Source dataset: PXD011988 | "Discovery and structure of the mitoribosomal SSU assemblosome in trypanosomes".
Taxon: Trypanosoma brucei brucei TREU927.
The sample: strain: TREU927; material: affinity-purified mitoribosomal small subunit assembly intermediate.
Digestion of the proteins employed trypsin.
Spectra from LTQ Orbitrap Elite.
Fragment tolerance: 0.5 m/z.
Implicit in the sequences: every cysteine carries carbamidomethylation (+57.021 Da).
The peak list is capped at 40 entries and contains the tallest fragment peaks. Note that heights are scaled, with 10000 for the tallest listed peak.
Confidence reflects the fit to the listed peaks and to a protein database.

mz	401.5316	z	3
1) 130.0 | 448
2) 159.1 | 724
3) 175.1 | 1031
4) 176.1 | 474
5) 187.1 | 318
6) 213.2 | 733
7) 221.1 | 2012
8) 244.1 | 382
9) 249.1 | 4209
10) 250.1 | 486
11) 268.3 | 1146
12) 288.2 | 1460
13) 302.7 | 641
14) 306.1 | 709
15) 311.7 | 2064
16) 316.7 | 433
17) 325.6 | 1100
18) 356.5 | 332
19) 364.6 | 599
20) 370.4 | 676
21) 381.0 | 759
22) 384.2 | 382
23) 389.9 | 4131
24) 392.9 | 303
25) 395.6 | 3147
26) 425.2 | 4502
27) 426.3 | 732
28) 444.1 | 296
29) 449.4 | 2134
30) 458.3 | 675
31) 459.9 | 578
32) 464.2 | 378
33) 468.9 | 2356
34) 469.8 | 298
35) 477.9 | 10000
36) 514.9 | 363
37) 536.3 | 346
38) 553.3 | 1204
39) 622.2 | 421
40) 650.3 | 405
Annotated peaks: y5++ at 325.6, y6++ at 389.9, y7++ at 458.3, b3 at 288.2, b4 at 425.2, y7-H2O++ at 449.4, y1 or b2 at 175.1, parent-H2O+++ at 395.6, b4 13C at 426.3
Hits:
#1 SSLHEYPVDR [confident]
PTMs: none | Calculated monoisotopic mass: 1201.5728 Da | Precursor error: +0.2 ppm | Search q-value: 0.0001 | Organism: Trypanosoma brucei